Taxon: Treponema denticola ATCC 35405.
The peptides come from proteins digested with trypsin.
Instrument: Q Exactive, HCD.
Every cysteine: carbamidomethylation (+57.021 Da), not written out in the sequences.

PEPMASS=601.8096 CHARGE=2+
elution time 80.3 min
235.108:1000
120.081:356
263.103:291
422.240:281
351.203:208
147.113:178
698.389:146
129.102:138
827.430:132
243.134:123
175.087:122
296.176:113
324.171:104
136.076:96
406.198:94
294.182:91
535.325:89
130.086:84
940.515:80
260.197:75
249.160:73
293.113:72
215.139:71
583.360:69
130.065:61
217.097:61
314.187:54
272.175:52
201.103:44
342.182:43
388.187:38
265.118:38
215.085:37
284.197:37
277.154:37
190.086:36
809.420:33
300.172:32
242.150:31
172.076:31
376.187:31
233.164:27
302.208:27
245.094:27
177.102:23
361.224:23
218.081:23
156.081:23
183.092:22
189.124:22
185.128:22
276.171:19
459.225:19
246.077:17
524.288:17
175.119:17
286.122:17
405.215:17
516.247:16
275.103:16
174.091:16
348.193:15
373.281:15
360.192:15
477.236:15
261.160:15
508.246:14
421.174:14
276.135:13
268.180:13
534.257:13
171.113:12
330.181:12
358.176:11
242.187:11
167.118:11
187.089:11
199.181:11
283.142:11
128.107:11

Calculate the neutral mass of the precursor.
1201.605 Da, where the mass equals 2 times (m/z − 1.00728).

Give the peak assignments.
{"a2": 235.108, "imm F": 120.081, "b2": 263.103, "y4": 422.240, "y3": 351.203, "y1": 147.113, "y6": 698.389, "y1-H2O": 129.102, "y7": 827.430, "internal LE": 243.134, "imm Y": 136.076, "internal LEY": 406.198, "y2": 294.182, "y5": 535.325, "y1-NH3": 130.086, "y8": 940.515, "internal EY": 293.113, "internal LE-CO": 215.139, "internal LEY-H2O": 388.187, "internal EY-CO": 265.118, "y2-NH3": 277.154, "y7-H2O": 809.420, "internal IAG": 242.150, "b3": 376.187, "internal FL-CO": 233.164, "b2-H2O": 245.094, "internal IA": 185.128, "y2-H2O": 276.171, "y4-NH3": 405.215, "internal EY-H2O": 275.103, "a3": 348.193, "internal EYIA": 477.236, "internal FL": 261.160, "internal AGF": 276.135, "b3-H2O": 358.176}

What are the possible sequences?
DFLEYIAGFK
P(correct): 99%

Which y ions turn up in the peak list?
y1, y2, y3, y4, y5, y6, y7 and y8.